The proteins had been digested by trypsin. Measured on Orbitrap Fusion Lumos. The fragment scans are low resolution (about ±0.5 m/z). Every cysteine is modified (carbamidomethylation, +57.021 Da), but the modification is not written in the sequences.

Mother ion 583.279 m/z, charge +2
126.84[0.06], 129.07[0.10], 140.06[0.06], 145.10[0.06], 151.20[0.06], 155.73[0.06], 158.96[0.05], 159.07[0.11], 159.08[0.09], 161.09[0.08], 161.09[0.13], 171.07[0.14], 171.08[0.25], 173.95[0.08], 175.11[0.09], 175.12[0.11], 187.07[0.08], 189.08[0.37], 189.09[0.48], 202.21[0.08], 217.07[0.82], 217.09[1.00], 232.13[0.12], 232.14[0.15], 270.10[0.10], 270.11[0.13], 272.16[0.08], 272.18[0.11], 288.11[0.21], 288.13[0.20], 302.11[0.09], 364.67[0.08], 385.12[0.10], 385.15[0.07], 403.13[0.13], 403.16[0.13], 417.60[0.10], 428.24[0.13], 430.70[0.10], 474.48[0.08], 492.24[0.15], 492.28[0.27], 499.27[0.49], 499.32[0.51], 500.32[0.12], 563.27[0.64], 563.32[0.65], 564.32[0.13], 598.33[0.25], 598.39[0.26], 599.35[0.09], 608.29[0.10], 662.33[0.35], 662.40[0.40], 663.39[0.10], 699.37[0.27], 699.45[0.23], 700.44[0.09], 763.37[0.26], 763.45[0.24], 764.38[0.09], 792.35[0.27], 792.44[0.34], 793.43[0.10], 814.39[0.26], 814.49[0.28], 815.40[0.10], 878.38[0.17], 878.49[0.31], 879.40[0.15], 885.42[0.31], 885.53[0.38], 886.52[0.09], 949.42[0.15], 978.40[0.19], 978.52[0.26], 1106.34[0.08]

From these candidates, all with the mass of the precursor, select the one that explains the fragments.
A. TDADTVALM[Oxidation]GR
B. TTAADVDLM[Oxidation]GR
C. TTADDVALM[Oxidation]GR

A, namely TDADTVALM[Oxidation]GR. b and y ions matched to peaks: 11 for A, 3 for B and 5 for C.

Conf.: firm
Peak annotations: 175.12 (y1), 189.09 (a2), 217.09 (b2), 232.14 (y2), 270.11 (b3-H2O), 288.11 (b3), 385.12 (b4-H2O), 403.13 (b4), 492.28 (y4), 563.32 (y5), 564.32 (y5 13C), 662.40 (y6), 663.39 (y6 13C), 763.37 (y7), 878.49 (y8), 879.40 (y8 13C), 949.42 (y9)